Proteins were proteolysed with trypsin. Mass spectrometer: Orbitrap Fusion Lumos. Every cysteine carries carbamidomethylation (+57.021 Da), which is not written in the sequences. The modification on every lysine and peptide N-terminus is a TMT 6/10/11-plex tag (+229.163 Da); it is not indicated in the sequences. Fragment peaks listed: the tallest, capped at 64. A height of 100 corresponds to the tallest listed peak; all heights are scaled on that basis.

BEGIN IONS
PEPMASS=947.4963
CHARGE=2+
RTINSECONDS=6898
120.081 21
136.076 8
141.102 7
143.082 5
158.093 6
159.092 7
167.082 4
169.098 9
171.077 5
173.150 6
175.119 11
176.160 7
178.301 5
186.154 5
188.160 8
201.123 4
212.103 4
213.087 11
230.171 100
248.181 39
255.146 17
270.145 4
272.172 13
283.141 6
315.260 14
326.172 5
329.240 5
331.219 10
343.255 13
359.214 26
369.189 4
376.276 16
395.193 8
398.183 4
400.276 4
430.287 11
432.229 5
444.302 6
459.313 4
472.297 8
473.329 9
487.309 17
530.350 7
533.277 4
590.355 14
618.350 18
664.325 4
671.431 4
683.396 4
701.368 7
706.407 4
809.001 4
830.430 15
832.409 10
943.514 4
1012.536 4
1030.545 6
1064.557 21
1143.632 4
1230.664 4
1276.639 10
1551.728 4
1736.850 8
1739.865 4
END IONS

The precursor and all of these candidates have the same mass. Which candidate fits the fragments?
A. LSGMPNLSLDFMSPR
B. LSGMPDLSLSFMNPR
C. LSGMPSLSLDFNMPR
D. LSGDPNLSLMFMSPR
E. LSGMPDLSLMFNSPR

Answer B: LSGMPDLSLSFMNPR.

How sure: firm
Peak identities: 120.081 is immonium F, 158.093 is y1-NH3+, 175.119 is y1+, 230.171 is intact tag, 255.146 is y2-NH3+, 272.172 is y2+, 315.260 is a1+, 326.172 is int(PDL), 343.255 is b1+, 369.189 is y3-NH3+, 430.287 is b2+, 459.313 is a3+, 487.309 is b3+, 590.355 is a4+, 618.350 is b4+, 664.325 is y5+, 830.430 is b6+, 943.514 is b7+, 1012.536 is b8-H2O+, 1030.545 is b8+, 1064.557 is y9+, 1143.632 is b9+, 1230.664 is b10+, 1276.639 is y11+, 1551.728 is y14+